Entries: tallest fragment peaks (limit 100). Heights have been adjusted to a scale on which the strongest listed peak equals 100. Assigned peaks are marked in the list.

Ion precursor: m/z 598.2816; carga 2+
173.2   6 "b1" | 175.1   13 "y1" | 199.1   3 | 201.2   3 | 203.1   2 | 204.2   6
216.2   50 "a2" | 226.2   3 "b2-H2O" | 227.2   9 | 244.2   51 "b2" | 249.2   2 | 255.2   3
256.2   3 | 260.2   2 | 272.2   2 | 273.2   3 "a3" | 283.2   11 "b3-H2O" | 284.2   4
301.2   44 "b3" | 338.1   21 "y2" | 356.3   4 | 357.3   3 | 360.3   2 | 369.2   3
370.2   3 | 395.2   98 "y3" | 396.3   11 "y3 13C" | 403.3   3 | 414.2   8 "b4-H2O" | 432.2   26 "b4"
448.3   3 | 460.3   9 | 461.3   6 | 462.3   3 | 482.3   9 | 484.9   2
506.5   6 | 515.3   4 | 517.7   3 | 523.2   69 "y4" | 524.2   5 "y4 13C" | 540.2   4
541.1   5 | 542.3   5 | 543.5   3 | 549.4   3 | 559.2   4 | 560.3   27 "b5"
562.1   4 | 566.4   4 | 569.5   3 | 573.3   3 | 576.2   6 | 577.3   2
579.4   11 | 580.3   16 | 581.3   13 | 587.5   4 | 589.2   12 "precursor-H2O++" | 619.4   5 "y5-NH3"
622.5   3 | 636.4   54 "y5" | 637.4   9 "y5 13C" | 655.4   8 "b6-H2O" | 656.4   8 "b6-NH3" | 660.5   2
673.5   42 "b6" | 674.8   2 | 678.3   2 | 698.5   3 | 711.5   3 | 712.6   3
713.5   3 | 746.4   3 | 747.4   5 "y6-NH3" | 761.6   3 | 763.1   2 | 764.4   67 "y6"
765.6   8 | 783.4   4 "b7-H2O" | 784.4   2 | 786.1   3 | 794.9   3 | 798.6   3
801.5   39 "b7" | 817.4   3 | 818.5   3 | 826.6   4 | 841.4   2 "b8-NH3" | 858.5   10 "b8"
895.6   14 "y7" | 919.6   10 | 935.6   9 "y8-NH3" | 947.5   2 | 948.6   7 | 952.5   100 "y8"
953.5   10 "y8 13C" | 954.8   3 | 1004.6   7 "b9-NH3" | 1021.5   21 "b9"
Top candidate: [Carbamidomethyl]-DAGMQLQGYR
Estimated confidence: favoured
Competing matches: D[Carbamidomethyl]AGMQLQGYR, outside chance
Localization is not certain.

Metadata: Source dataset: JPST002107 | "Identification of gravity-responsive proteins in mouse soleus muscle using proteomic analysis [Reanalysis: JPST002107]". Species of origin: Mus musculus. Soleus muscle proteins, apparently split into soluble and insoluble fractions, tryptic digestion, LC-MS/MS data-dependent acquisition on LTQ Orbitrap Elite; Mascot search against UniProt, 1% FDR; label-free quantification in Progenesis. The sample was digested using trypsin. Fragment spectra were generated by CID and measured on LTQ Orbitrap Elite. Fragment m/z values are accurate only to about 0.5.